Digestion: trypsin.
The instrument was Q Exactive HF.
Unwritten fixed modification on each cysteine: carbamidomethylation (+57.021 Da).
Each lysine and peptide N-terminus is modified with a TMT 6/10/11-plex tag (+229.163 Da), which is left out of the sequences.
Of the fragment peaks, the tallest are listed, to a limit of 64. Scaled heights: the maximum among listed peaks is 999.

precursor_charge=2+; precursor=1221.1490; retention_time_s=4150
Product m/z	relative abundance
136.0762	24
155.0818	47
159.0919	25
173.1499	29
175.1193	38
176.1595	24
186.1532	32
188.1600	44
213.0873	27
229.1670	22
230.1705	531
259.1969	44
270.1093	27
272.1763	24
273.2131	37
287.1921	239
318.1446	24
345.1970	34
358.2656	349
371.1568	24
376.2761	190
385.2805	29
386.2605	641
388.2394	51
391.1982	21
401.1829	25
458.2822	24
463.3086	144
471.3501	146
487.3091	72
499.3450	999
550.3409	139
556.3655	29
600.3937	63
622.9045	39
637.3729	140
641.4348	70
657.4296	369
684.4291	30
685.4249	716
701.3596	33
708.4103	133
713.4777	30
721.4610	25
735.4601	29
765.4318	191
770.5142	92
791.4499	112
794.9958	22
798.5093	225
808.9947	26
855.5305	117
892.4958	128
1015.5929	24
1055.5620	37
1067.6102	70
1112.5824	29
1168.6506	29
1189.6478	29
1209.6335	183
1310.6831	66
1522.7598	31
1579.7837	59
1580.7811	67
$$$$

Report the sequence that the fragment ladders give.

Precursor (2+) at m/z 1221.1490: neutral mass 2440.283 Da.

For the y series, read from the C-terminus and start from water plus a proton (19.018):
y1 376.2761: +357.2583 = K(+229.16)
y2 463.3086: +87.0325 = S
y3 550.3409: +87.0323 = S
y4 637.3729: +87.0320 = S
y5 708.4103: +71.0374 = A
Remainder from the last y ion to MH+: 1732.88 = an unassigned stretch

The b series goes from the N-terminus, and its starting value is a proton (1.007):
b1 287.1921: +286.1848 = G with the terminal +229.16
b2 386.2605: +99.0684 = V
b3 499.3450: +113.0845 = L/I
b4 685.4249: +186.0799 = W
b5 798.5093: +113.0844 = L/I
b6 855.5305: +57.0212 = G
b8 1067.6102: +212.0797 = possibly D + P
b9 1168.6506: +101.0404 = T

Given the precursor mass, the b ion at 1168.6506 and the y ion at 708.4103 break bonds that are 565.24 apart: an unassigned stretch

Partial sequence: GVLWLG(212.0797 Da)T(565.24 Da)ASSSK. Leu and Ile weigh the same, so both are written L.

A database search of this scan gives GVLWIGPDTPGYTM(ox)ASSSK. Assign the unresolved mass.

The gap of 212.0797 is PD, calculated 212.080.
The gap of 565.24 is PGYTM(ox), calculated 565.221.
Its calculated mass is 2440.271 Da, and the precursor gives 2440.283.

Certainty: 99%
Labelled peaks: [(136.08, "Y immonium"), (155.08, "GP internal"), (159.09, "W immonium"), (213.09, "PD internal"), (230.17, "intact tag"), (259.20, "a1"), (270.11, "GPD internal"), (287.19, "b1"), (318.14, "PGY internal"), (358.27, "a2"), (371.16, "GPDT internal"), (376.28, "y1"), (386.26, "b2"), (463.31, "y2"), (471.35, "a3"), (499.35, "b3"), (550.34, "y3"), (637.37, "y4"), (657.43, "a4"), (685.42, "b4"), (708.41, "y5"), (770.51, "a5"), (791.45, "y6-CH4SO"), (798.51, "b5"), (855.53, "b6"), (892.50, "y7-CH4SO"), (1055.56, "y8-CH4SO"), (1067.61, "b8"), (1112.58, "y9-CH4SO"), (1168.65, "b9"), (1209.63, "y10-CH4SO"), (1310.68, "y11-CH4SO"), (1522.76, "y13-CH4SO"), (1579.78, "y14-CH4SO"), (1580.78, "y14-CH4SO iso1")]